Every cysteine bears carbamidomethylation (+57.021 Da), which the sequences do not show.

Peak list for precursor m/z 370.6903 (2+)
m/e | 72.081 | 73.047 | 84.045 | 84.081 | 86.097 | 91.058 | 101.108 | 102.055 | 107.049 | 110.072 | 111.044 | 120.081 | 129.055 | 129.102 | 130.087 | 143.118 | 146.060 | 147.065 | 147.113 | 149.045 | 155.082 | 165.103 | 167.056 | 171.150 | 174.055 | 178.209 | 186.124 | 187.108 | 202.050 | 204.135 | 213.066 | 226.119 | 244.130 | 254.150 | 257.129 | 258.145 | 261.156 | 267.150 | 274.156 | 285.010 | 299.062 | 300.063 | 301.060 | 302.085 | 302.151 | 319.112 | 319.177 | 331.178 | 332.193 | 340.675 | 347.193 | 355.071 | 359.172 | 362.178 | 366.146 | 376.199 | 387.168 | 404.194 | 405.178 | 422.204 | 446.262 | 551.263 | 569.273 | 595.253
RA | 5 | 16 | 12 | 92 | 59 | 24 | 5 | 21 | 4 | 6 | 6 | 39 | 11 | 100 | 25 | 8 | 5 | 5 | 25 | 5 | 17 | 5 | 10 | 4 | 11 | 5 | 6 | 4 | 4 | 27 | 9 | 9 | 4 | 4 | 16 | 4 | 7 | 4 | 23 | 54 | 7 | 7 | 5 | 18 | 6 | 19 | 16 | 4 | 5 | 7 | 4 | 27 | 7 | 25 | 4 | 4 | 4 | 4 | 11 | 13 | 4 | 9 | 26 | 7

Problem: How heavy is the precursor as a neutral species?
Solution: 739.366 Da [(m/z − 1.00728) × 2].

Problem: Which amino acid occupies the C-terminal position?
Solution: The residue is lysine (K).

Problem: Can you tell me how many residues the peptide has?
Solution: Its length is 7 residues.

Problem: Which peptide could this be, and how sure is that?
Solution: KLS[Phospho]GAGK
Confidence: 0.99
Next best: -

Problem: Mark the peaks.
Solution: 84.081 imm K-NH3, 86.097 imm L/I, 101.108 a1, 129.102 y1-H2O, 130.087 y1-NH3, 147.113 y1, 186.124 y2-H2O, 187.108 y2-NH3, 204.135 y2, 258.145 y3-NH3, 332.193 y4, 362.178 parent-NH3^2, 595.253 y6-NH3